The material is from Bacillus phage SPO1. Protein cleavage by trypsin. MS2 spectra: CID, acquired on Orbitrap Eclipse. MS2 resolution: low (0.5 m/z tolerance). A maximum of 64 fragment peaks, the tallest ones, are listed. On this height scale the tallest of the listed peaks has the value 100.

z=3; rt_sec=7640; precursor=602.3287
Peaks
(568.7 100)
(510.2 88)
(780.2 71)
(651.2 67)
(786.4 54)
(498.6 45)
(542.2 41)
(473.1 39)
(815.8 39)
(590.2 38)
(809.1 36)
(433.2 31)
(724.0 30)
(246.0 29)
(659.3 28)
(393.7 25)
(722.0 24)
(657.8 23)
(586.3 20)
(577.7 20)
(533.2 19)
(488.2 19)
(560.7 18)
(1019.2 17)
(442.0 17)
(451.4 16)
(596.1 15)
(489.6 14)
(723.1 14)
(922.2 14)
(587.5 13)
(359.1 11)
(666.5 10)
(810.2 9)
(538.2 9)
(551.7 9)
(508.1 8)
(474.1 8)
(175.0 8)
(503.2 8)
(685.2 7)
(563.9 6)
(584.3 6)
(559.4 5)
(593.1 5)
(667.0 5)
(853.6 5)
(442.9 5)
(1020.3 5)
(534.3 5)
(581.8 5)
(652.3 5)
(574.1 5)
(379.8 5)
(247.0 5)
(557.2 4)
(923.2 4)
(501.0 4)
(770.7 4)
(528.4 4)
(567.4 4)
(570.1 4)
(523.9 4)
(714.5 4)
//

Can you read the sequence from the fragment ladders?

Neutral precursor mass: 1803.964 Da, from m/z 602.3287 at charge 3+.

Starting from water plus a proton (19.018), the y series reads from the C-terminus:
y1 175.0: +156.0 = R
y2 246.0: +71.0 = A
y3 359.1: +113.1 = L/I
y4 488.2: +129.1 = E
y5 651.2: +163.0 = Y
y6 722.0: +70.8 = A
y7 809.1: +87.1 = S
y8 922.2: +113.1 = L/I
y9 1019.2: +97.0 = P
From the last y ion to the intact peptide (MH+): 785.8 = an unread stretch

From a start of one proton (1.007), the b ions read from the N-terminal end:
b2 473.1: +472.1 = possibly A + P, after taking off the terminal +304.21 (order not shown)
b3 570.1: +97.0 = P
b4 685.2: +115.1 = D
b5 786.4: +101.2 = T

These singly charged ions give only part of the sequence: <gap 472.1>PDTPLSAYELAR. L is written for L/I.

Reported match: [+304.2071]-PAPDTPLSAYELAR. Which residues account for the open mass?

[+304.2071]-PA accounts for the 472.1 gap (calc. 472.297).
The whole peptide comes to 1803.969 Da, against 1803.964 measured.

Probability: 0.99
Annotated peaks:
y1: 175.0
y2: 246.0
y3: 359.1
b5²⁺: 393.7
b2: 473.1
b2+i: 474.1
y4: 488.2
b7-H2O²⁺: 489.6
b7²⁺: 498.6
y9²⁺: 510.2
b8-H2O²⁺: 533.2
a3 or b8²⁺: 542.2
y10-H2O²⁺: 551.7
y10²⁺: 560.7
b9-H2O²⁺: 568.7
b3: 570.1
b9²⁺: 577.7
y5: 651.2
y5+i: 652.3
y12-H2O²⁺: 657.8
b10²⁺: 659.3
b4: 685.2
y6: 722.0
y6+i: 723.1
b11²⁺: 724.0
b12²⁺: 780.2
b5: 786.4
y7: 809.1
y7+i: 810.2
b13²⁺: 815.8
y8: 922.2
y8+i: 923.2
y9: 1019.2
y9+i: 1020.3